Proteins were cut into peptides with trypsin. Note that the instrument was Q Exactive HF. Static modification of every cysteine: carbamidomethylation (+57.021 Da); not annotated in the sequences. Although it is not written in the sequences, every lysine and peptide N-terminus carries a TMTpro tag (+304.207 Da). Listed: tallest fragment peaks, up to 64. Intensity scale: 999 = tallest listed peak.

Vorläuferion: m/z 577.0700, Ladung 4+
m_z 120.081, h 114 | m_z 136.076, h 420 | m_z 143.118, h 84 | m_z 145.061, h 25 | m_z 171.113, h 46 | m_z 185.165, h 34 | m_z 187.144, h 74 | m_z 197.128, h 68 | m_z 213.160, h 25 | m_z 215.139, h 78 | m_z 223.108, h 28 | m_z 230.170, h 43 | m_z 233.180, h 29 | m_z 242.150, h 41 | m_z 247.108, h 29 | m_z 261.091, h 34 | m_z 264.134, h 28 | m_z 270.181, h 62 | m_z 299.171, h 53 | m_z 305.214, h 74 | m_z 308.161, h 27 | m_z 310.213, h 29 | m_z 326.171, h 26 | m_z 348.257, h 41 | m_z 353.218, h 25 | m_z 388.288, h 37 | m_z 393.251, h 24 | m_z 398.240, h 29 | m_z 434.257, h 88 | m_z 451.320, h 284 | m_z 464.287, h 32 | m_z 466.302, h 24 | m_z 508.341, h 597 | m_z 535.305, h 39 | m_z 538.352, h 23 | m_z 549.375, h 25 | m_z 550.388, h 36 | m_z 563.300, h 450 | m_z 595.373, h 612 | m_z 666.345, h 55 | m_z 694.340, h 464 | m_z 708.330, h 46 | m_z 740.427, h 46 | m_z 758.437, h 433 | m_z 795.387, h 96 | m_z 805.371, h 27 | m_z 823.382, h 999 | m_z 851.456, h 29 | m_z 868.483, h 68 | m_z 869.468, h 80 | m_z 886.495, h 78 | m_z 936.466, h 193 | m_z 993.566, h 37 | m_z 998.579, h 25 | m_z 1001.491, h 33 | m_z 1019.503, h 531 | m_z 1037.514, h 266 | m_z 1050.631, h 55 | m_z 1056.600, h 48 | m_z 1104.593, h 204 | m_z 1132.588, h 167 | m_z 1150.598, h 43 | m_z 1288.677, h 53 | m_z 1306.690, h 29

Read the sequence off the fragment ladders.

Precursor: m/z 577.0700; charge: 4+; neutral mass: 2304.251 Da.

y series read C-terminus first; origin at water plus a proton (19.018):
y1 451.320: +432.302 = K(+304.21)
y2 508.341: +57.021 = G
y3 595.373: +87.032 = S
y4 758.437: +163.064 = Y
y5 886.495: +128.058 = Q
y7 1056.600: +170.105 = perhaps A + V, or G + L/I (order unknown)
Delta mass, final y ion to intact peptide (MH+): 1248.66 = a gap, left open

b series (read from the N-terminus; start 1.007, a proton):
b1 434.257: +433.250 = E with the terminal +304.21
b2 563.300: +129.043 = E
b3 694.340: +131.040 = M
b4 823.382: +129.042 = E
b5 936.466: +113.084 = L/I
b6 1037.514: +101.048 = T
b7 1150.598: +113.084 = L/I
b? 1306.690: +156.092 = perhaps R, or G + V (order unknown)

Between the cleavages of b 1150.598 and y 1056.600, by the precursor mass: 99.07 = V
Between the cleavages of b 1306.690 and y 1056.600, by the precursor mass: 57.02 = G
Between the cleavages of b 1306.690 and y 886.495, by the precursor mass: 113.08 = L/I

Spectrum assigned to EEMELTLVGLQYSGK (calc. 2304.253 Da). Note that the steps do not separate L from I.

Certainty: near certain
Fragment ions: 136.076 Y immonium; 143.118 int. GL-CO; 145.061 int. SG; 171.113 int. GL; 185.165 int. LV-CO; 187.144 int. LT-CO; 197.128 int. LT-H2O; 213.160 int. LV; 215.139 int. LT; 242.150 int. LQ; 261.091 int. EM; 270.181 int. LVG; 299.171 int. GLQ; 305.214 intact tag; 398.240 int. VGLQ; 434.257 b(1); 451.320 y(1); 508.341 y(2); 535.305 a(2); 563.300 b(2); 595.373 y(3); 666.345 a(3); 694.340 b(3); 740.427 y(4)-H2O; 758.437 y(4); 795.387 a(4); 805.371 b(4)-H2O; 823.382 b(4); 868.483 y(5)-H2O; 869.468 y(5)-NH3; 886.495 y(5); 936.466 b(5); 1019.503 b(6)-H2O; 1037.514 b(6); 1056.600 y(7); 1132.588 b(7)-H2O; 1150.598 b(7); 1288.677 b(9)-H2O; 1306.690 b(9)